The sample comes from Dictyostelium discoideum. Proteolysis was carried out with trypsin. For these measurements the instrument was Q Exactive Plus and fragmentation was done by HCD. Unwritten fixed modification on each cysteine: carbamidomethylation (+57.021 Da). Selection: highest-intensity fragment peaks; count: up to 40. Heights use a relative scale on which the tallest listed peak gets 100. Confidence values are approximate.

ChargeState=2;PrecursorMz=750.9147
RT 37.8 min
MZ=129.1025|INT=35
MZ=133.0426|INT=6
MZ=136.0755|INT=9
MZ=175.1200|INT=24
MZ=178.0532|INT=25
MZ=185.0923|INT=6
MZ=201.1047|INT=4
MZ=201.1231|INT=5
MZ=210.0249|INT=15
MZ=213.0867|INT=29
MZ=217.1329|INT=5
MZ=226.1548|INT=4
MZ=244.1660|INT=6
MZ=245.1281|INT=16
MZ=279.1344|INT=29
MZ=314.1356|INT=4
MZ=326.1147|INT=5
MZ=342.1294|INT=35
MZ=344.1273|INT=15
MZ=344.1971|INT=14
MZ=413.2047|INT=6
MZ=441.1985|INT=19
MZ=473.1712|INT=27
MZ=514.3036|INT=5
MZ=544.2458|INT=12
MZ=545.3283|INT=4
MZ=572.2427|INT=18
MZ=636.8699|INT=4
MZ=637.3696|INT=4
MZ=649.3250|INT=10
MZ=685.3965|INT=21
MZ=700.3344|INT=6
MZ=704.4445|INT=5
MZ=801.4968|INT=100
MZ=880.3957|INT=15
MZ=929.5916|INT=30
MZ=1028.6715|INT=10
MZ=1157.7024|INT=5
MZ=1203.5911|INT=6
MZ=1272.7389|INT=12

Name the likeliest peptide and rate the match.
MPDEVKPFVVAIR
Probability: 0.99
Other candidates: n/a

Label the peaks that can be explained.
175.1200 y1 | 704.4445 y6 | 801.4968 y7 | 929.5916 y8 | 1028.6715 y9 | 1157.7024 y10 | 1272.7389 y11 | 636.8699 y11++ | 685.3965 y12++ | 344.1273 b3 | 473.1712 b4 | 572.2427 b5 | 700.3344 b6 | 326.1147 b3-H2O | 201.1047 a2 | 544.2458 a5 | 185.0923 int PD-CO | 213.0867 int PD | 217.1329 int PF-CO | 226.1548 int KP | 245.1281 int PF | 342.1294 int PDE | 344.1971 int PFV | 441.1985 int PDEV | 514.3036 int PFVVA | 637.3696 y11++ iso1